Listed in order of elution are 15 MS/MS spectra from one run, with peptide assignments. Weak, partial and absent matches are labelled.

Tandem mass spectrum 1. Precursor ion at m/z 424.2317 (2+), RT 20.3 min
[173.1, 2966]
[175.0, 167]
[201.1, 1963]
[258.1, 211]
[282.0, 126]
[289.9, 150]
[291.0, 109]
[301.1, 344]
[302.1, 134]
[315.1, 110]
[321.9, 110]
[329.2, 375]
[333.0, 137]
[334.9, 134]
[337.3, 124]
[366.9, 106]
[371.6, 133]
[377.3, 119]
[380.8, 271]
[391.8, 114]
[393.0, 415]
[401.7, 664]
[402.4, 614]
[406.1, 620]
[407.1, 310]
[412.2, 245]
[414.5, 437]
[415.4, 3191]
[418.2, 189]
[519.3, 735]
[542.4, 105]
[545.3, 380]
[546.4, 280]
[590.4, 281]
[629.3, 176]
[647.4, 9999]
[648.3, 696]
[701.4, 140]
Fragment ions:
173.1,a2
201.1,b2
301.1,a4
380.8,y8++
412.2,b5-H2O
415.4,parent-H2O++
519.3,y5
590.4,y6
647.4,y7
648.3,y7 isotope
Best hit: SLGATAAEK (prob. 95%)
Calculated mass: 846.4447 Da

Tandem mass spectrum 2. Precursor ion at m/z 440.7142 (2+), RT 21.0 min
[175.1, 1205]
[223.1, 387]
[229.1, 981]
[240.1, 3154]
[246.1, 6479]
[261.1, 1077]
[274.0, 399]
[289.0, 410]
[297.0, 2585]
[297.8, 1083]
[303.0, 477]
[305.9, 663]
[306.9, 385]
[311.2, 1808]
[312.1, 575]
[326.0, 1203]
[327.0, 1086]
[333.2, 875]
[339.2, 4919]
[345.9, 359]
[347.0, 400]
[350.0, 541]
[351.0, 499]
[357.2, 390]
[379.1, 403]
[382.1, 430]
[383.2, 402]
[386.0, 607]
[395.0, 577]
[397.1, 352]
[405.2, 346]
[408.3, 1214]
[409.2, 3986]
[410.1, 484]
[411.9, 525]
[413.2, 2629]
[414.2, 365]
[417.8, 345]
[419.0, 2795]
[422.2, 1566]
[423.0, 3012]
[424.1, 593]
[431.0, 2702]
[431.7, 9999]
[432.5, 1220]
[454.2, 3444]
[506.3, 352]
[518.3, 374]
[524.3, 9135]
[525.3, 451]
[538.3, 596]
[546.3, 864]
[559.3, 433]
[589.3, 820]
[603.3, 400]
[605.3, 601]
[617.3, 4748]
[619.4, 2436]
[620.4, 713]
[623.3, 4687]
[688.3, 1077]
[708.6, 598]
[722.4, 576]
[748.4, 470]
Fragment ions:
175.1,y1
229.1,y2-NH3
240.1,b2-H2O
246.1,y2
339.2,b3-H2O
357.2,b3
409.2,y3
410.1,y3 isotope
431.7,parent-H2O++
454.2,b4-H2O
506.3,y4-H2O
524.3,y4
525.3,y4 isotope
605.3,y5-H2O
617.3,b5-H2O
623.3,y5
688.3,b6-H2O
Best hit: EQVDYAR (prob. 95%)
Calculated mass: 879.4086 Da

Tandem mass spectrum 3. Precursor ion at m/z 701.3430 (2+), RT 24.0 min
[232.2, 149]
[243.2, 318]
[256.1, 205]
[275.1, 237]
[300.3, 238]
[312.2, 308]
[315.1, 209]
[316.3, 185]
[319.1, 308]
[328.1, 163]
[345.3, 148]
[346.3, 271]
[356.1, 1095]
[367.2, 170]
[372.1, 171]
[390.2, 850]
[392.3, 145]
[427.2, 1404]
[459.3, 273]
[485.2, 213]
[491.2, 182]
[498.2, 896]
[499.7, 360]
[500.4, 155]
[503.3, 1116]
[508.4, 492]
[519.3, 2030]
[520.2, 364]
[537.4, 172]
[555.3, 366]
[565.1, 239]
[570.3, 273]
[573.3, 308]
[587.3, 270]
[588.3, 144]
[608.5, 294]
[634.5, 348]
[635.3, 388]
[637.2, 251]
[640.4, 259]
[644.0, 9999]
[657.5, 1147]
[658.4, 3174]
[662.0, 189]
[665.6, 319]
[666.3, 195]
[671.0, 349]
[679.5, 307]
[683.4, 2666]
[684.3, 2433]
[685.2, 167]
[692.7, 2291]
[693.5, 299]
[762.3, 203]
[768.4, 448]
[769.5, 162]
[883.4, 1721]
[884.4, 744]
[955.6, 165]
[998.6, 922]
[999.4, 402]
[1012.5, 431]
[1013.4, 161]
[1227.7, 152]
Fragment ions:
256.1,b3-H2O
390.2,y3
508.4,y8++
519.3,y4
520.2,y4 isotope
608.5,y10++
640.4,b6
644.0,y11++
762.3,y6
768.4,b7
769.5,b7 isotope
883.4,b8
884.4,b8 isotope
1012.5,b9
1013.4,b9 isotope
Best hit: DASLPRQDENTR (prob. 99%)
Calculated mass: 1400.6644 Da

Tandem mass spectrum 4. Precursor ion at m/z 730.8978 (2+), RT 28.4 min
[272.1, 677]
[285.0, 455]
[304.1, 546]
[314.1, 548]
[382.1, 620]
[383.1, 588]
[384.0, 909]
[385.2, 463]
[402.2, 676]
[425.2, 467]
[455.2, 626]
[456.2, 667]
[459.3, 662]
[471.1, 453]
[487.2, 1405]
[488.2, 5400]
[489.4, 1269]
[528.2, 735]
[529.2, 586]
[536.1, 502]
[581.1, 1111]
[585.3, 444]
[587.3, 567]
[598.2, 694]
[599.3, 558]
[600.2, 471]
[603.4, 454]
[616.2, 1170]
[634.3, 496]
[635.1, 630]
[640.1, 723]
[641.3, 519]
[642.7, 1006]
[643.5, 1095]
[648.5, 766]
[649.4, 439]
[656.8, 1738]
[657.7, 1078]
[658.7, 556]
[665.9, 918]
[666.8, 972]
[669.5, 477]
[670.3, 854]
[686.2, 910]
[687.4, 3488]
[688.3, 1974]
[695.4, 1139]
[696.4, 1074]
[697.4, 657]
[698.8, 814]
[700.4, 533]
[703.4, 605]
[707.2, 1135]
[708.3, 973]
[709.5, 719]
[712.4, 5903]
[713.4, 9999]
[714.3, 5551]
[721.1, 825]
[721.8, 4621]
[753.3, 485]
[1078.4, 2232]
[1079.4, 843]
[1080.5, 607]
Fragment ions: nothing assigned
Best hit: no reliable match

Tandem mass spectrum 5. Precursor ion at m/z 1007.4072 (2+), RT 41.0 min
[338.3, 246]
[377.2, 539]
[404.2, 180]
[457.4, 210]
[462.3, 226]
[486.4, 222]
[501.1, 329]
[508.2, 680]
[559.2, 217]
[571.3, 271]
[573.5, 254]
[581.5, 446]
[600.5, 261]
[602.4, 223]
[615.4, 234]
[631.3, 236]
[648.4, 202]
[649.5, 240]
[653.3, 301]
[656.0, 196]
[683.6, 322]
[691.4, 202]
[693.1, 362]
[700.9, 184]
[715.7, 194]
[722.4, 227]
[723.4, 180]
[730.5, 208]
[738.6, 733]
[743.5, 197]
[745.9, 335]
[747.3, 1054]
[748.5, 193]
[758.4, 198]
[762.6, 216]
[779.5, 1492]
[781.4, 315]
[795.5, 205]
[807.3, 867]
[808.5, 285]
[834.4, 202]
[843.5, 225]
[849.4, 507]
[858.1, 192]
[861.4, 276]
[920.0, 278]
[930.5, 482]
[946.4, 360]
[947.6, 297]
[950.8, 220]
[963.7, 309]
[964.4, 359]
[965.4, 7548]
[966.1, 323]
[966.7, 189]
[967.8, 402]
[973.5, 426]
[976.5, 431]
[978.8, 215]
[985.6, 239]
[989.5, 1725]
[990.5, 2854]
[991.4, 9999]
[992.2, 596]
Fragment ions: nothing assigned
Best hit: no peptide assigned

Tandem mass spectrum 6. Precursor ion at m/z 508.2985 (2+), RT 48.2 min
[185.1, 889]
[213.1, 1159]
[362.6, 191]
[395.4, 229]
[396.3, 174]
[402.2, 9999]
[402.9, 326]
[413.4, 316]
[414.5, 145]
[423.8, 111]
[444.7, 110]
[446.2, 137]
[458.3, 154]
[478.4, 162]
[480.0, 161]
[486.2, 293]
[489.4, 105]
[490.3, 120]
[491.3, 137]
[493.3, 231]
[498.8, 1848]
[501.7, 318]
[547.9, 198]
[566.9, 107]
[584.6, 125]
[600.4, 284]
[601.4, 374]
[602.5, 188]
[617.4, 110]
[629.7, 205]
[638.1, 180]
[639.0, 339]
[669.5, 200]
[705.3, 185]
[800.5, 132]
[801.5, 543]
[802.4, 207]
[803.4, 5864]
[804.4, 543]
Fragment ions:
185.1,a2
213.1,b2
395.4,a4
402.2,y7++
803.4,y7
804.4,y7 isotope
Best hit: VIPLDTMVK (prob. 45%)

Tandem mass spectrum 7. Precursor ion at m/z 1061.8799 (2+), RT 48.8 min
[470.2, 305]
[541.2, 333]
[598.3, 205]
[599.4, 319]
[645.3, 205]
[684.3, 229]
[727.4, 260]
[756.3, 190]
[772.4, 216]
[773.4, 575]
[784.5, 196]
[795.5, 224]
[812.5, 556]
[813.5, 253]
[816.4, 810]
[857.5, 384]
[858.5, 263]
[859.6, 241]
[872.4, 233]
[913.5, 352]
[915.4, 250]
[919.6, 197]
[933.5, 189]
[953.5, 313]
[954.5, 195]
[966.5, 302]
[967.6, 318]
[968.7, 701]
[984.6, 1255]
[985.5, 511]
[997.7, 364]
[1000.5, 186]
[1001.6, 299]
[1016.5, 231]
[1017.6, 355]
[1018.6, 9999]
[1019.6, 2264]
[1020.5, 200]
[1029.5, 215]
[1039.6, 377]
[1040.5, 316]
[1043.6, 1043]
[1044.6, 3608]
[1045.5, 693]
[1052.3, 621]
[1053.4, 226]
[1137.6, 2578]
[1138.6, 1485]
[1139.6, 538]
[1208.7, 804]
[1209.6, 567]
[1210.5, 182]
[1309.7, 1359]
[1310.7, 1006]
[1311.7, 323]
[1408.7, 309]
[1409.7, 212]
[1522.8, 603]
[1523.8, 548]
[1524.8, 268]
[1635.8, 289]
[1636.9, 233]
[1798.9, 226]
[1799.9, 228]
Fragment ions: nothing assigned
Best hit: not identified

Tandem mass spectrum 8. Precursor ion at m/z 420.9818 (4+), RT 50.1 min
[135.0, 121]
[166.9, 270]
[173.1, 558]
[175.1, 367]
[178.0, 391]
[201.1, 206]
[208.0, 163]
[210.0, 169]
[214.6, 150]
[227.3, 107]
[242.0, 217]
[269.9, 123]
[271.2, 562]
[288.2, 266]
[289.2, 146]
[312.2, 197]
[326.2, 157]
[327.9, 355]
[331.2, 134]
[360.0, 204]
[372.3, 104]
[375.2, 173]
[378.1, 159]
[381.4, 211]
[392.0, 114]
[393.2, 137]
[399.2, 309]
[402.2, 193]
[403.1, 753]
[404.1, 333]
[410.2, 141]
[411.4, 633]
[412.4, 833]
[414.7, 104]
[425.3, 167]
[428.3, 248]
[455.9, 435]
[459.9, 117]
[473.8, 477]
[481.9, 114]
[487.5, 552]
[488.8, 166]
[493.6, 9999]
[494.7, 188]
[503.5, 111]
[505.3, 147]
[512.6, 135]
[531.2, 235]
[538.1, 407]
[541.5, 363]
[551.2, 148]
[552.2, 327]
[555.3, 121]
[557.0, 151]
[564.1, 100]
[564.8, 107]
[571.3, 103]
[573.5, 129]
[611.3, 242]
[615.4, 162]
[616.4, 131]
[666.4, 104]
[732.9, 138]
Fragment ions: nothing assigned
Best hit: unknown

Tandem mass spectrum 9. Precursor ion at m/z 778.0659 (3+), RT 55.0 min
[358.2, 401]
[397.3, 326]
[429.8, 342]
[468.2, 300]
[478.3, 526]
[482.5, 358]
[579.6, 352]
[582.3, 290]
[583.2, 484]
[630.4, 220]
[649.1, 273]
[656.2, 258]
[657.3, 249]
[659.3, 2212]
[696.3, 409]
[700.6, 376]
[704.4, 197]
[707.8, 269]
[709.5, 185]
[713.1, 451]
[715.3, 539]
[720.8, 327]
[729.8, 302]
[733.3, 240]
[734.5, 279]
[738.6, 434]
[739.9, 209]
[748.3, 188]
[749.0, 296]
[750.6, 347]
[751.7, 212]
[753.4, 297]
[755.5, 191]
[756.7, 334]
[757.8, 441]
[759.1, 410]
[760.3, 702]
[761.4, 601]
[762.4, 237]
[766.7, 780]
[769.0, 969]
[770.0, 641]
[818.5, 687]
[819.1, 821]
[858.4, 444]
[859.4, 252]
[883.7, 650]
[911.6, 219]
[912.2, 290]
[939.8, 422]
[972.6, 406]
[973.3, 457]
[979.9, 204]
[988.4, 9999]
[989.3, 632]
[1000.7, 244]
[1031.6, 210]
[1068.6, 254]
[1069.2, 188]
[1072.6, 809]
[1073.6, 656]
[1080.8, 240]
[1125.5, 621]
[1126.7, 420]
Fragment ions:
358.2,b4
659.3,y17+++
818.5,y14++
988.4,y17++
Best hit: ATGQPIEPMHLPSLEDVADRR (prob. 70%)

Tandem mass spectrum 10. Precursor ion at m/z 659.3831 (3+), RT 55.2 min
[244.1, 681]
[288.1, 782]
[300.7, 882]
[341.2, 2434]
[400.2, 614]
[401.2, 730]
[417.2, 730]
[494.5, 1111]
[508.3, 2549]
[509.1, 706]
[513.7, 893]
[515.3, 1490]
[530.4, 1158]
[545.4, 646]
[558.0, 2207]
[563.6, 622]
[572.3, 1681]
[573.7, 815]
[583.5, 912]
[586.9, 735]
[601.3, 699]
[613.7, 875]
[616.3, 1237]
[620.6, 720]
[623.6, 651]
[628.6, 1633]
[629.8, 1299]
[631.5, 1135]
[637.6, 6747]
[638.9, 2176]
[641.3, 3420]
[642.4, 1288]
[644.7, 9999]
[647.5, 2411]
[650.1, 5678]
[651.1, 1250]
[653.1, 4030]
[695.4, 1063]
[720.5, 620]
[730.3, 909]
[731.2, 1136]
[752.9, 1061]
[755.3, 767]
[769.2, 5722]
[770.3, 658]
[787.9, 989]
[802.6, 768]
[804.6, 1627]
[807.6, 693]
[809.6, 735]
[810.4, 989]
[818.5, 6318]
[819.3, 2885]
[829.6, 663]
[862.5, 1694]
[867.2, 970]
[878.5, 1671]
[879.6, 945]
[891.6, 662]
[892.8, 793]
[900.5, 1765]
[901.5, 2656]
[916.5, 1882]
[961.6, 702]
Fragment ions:
244.1,y2
341.2,y3
508.3,b10++
558.0,b11++
631.5,b12++
637.6,b6
695.4,b13++
769.2,b14++
807.6,b8
809.6,b15-H2O++
818.5,b15++
862.5,y7
867.2,b16++
878.5,b9
879.6,b9 isotope
961.6,y8
Best hit: VRVNAPVAAHVFQFVPPK (prob. 95%)
Calculated mass: 1975.1156 Da | Protein: Outer-membrane lipoprotein carrier protein (lolA, A0A1E7YSR3)

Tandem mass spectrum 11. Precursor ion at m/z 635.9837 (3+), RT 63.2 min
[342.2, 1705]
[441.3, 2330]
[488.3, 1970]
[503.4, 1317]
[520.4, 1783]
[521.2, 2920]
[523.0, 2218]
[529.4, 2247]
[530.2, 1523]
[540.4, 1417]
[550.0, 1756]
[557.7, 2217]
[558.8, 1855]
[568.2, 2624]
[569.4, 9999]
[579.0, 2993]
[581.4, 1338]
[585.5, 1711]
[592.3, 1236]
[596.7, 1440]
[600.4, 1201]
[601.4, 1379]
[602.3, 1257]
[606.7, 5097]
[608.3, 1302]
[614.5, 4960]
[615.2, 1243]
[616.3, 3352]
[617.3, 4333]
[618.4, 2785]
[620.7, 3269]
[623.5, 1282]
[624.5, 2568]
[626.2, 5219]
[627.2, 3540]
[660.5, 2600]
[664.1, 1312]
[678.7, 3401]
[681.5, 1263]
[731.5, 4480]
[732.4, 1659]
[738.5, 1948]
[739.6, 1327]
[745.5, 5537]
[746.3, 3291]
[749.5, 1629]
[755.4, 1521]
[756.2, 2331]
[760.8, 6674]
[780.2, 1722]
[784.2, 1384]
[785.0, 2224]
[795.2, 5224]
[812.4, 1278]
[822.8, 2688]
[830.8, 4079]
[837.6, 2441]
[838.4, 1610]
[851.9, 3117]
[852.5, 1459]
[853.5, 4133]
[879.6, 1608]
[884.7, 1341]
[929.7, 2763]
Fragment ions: nothing assigned
Best hit: unknown

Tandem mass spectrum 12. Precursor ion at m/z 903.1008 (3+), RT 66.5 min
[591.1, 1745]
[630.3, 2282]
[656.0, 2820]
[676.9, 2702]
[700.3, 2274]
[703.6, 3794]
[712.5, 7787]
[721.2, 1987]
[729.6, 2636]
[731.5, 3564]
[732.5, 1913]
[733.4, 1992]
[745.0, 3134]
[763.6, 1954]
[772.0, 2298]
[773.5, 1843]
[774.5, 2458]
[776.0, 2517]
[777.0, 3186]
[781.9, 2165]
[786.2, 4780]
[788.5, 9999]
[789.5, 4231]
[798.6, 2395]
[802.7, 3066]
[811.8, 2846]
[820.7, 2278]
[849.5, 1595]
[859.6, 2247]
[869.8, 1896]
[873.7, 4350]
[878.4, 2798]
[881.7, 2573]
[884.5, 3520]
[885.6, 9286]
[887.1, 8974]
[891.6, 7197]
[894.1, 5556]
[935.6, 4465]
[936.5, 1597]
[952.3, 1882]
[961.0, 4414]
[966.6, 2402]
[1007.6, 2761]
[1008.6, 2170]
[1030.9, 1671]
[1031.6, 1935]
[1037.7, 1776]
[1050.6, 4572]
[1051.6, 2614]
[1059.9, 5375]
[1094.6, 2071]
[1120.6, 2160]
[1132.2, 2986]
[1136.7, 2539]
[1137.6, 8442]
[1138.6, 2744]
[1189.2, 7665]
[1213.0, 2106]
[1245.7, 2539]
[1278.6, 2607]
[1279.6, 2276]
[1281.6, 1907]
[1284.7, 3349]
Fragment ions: nothing assigned
Best hit: not identified

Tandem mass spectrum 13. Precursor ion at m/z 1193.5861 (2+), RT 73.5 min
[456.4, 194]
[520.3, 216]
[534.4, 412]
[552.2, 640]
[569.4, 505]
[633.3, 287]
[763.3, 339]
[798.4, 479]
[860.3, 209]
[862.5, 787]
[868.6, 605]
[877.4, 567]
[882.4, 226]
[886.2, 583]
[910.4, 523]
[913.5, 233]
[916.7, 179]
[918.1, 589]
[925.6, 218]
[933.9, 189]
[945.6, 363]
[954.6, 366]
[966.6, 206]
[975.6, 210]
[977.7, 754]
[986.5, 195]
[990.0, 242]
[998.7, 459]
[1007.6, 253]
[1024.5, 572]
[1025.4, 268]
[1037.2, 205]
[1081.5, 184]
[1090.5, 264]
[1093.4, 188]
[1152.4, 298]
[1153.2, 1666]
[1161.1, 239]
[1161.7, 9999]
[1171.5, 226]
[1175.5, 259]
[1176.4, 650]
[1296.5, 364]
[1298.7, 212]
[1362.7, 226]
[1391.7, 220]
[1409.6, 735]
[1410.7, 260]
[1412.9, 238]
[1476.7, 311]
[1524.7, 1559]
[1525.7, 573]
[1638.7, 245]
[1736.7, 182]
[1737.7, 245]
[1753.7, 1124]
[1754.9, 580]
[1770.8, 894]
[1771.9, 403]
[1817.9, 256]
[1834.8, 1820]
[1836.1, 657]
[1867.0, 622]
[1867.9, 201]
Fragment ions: nothing assigned
Best hit: no peptide assigned

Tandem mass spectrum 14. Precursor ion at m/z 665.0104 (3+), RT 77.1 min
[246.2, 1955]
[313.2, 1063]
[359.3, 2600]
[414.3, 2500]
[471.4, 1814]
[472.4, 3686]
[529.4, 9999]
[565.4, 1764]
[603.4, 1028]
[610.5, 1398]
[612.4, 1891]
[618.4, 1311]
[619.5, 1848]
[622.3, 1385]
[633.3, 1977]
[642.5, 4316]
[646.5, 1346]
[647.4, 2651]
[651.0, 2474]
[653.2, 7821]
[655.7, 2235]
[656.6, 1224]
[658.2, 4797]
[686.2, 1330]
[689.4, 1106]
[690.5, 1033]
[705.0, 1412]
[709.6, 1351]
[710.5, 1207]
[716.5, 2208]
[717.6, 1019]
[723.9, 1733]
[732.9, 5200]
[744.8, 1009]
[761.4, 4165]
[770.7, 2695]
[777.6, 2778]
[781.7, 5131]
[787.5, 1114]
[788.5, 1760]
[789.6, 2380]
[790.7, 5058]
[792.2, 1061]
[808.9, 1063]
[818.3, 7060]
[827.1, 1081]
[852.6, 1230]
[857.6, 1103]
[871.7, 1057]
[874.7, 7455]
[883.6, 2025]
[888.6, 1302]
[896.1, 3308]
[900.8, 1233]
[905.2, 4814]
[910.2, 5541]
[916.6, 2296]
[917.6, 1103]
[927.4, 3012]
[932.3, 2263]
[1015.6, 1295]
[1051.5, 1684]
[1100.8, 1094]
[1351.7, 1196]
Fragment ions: nothing assigned
Best hit: no reliable match

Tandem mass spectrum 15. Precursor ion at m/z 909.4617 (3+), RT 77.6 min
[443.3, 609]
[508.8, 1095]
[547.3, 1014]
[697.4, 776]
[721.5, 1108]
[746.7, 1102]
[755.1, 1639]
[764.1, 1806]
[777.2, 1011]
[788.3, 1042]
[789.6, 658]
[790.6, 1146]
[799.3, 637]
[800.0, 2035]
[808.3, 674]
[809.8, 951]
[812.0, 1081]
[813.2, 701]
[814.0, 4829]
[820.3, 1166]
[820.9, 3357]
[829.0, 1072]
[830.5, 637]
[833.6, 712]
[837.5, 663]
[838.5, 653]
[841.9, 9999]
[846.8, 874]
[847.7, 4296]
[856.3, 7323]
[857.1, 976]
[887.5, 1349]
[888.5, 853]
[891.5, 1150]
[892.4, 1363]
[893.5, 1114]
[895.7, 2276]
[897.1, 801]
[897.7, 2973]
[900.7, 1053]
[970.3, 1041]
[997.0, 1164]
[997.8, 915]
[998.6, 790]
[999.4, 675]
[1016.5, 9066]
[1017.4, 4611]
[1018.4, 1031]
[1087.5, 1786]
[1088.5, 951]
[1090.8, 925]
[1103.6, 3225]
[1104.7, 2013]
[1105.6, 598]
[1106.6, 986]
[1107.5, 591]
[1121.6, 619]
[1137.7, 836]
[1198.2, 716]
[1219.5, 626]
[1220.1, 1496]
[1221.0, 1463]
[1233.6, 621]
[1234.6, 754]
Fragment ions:
508.8,y9++
547.3,y4
755.1,b14-H2O++
764.1,b14++
777.2,y6
820.3,b15++
830.5,y7-H2O
856.3,b16++
892.4,y17++
895.7,b17-H2O++
1016.5,y9
1017.4,y9 isotope
1087.5,y10
1088.5,y10 isotope
1090.8,b21++
Best hit: IGEGWREDLAQLSALAPAADDPQFR (prob. 90%)
Calculated mass: 2725.3460 Da | Protein: Alpha-1,4 glucan phosphorylase (BAE27_07585, A0A1E7YMW2)

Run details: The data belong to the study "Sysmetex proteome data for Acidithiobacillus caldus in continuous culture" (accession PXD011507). Biological source: Acidithiobacillus caldus. Recorded for this sample: strain: DSM 8584; genome: GCF_000175575.2; setting: axenic continuous culture, 38 °C; medium: Mackintosh basal salt medium with 5 mM potassium tetrathionate, pH 2.0. The peptides result from digestion with trypsin. Fragmentation was carried out by CID, with LTQ Orbitrap Elite as the instrument. Low-resolution MS/MS; allow 0.5 m/z on fragment masses.